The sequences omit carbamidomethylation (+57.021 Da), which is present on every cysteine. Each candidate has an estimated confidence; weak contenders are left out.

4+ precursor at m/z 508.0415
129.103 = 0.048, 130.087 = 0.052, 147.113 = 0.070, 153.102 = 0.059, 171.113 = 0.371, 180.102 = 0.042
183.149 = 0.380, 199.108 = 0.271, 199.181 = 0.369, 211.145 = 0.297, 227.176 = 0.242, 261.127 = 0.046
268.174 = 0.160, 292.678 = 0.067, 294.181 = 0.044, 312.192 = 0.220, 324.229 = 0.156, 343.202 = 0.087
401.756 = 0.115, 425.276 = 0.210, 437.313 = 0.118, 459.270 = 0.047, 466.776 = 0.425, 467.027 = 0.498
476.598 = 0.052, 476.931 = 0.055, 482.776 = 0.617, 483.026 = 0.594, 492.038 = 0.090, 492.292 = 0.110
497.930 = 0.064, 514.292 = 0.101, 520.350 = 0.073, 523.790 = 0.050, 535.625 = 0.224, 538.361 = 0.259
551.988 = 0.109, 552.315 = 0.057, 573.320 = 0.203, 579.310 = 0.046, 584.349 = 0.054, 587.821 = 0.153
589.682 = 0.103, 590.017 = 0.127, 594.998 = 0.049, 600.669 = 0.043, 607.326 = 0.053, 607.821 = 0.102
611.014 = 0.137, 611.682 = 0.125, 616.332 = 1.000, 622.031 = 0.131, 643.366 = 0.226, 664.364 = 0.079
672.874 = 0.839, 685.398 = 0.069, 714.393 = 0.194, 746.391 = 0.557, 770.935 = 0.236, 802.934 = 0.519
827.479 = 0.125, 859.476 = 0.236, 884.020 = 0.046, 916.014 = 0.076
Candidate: TPLLLM[Oxidation]LGQEDRRVPFK
Probability correct: 90%
Competing matches: none in contention
Formula: C91H153N25O25S; Calculated mass: 2028.1190 Da; Bond coverage: 13 of 16; From protein: Acylamino-acid-releasing enzyme (APEH, P13798); Measured neutral mass: 2028.137 Da; Order taken from the database: R12-P15
Fragment ions:
y10²⁺	616.33
y11²⁺	672.87
y16⁴⁺	482.78
y16⁴⁺ isotope	483.03
y12²⁺	746.39
y13²⁺	802.93
internal-PL-CO	183.15
a2	171.11
internal-LL-CO	199.18
internal-PL	211.15
b2	199.11
b5	538.36
internal-LL	227.18
y13-CH4SO²⁺	770.94
y14²⁺	859.48
y16³⁺	643.37
y13³⁺	535.63
b3	312.19
b4	425.28
y14³⁺	573.32
y12-CH4SO²⁺	714.39
y6³⁺	268.17
internal-PLL	324.23
y9²⁺	587.82
y15³⁺	611.01
y14-CH4SO²⁺	827.48
internal-PLLL	437.31
y6²⁺	401.76
precursor-CH4SO⁴⁺ isotope	492.29
y10-NH3²⁺	607.82
precursor-CH4SO⁴⁺	492.04
y11-NH3²⁺	664.36
y15²⁺	916.01
b5-H2O	520.35
y1	147.11
b6	685.40
y12³⁺	497.93
internal-PLLLM[Oxidation]	584.35
y10-H2O²⁺	607.33
y1-NH3	130.09
y8²⁺	523.79
y1-H2O	129.10
y7²⁺	459.27
y9-NH3²⁺	579.31
internal-LM[Oxidation]	261.13
y15-CH4SO²⁺	884.02
y2	294.18

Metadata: The sample was obtained from Homo sapiens. Digest: trypsin. Fragmentation mode: HCD.